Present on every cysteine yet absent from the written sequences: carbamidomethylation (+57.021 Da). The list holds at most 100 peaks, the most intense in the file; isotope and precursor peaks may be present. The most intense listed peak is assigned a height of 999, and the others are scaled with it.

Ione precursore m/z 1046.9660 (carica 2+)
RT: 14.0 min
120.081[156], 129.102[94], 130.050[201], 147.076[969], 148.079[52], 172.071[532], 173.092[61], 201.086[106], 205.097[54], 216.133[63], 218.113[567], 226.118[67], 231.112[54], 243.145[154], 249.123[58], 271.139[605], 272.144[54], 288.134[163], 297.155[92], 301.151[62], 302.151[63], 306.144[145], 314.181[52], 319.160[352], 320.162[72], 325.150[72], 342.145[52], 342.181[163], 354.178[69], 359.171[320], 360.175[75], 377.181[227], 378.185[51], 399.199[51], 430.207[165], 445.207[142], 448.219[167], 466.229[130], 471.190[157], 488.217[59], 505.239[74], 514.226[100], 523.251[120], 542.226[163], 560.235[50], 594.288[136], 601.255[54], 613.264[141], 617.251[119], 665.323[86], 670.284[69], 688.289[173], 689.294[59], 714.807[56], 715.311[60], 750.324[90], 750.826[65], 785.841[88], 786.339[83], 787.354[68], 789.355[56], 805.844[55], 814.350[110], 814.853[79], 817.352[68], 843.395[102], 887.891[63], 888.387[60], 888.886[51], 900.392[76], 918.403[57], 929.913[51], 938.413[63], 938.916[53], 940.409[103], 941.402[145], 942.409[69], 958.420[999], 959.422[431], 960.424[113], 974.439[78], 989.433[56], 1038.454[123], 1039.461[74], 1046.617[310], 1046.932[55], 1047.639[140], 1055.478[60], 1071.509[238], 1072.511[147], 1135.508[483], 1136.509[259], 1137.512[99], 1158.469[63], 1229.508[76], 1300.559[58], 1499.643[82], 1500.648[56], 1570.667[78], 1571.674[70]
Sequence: GNVAGDSKNDPPM[Oxidation]EAAGFTAQ
Probability: 99%
Theoretical neutral mass: 2091.9167 Da
Precursor error: +0.3 ppm
Backbone bonds with an ion: 17 of 20
Annotated peaks: immonium F 120.081; y1-NH3 130.050; y1 147.076; y1 M+1 148.079; b2 172.071; internal TA 173.092; y2-NH3 201.086; internal GF 205.097; internal SK 216.133; y2 218.113; internal FT-H2O 231.112; a3 243.145; internal FT 249.123; b3 271.139; b3 M+1 272.144; internal GFT-H2O 288.134; y3-H2O 301.151; internal FTA-H2O 302.151; internal GFT 306.144; a4 314.181; y3 319.160; internal FTA 320.162; b4-NH3 325.150; internal PPM[Oxidation] 342.145; b4 342.181; internal AGFT 377.181; internal AGFT M+1 378.185; b5 399.199; y4-H2O 448.219; y4 466.229; internal PPM[Oxidation]E 471.190; y5-H2O 505.239; b6 514.226; y5 523.251; internal PPM[Oxidation]EA 542.226; y6 594.288; b7 601.255; internal PPM[Oxidation]EAA 613.264; y7 665.323; b14²⁺ 714.807; b14²⁺ M+1 715.311; b15²⁺ 750.324; b15²⁺ M+1 750.826; b16²⁺ 785.841; b16²⁺ M+1 786.339; b17-NH3²⁺ 805.844; b17²⁺ 814.350; b17²⁺ M+1 814.853; b9 843.395; b18²⁺ 887.891; b18²⁺ M+1 888.387; b18²⁺ M+2 888.886; b19²⁺ 938.413; b19²⁺ M+1 938.916; b10-H2O 940.409; y9 941.402; y9 M+1 942.409; b10 958.420; b10 M+1 959.422; b10 M+2 960.424; y10 1038.454; y10 M+1 1039.461; b11 1055.478; y11-CH4SO 1071.509; y11-CH4SO M+1 1072.511; y11 1135.508; y11 M+1 1136.509; y11 M+2 1137.512; b15 1499.643; b15 M+1 1500.648; b16 1570.667; b16 M+1 1571.674

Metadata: Sample: Homo sapiens. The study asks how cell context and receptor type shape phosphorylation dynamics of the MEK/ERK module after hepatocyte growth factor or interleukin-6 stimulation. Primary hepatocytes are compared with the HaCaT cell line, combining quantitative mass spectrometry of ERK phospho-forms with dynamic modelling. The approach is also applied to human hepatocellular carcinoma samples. Acquired with HCD fragmentation.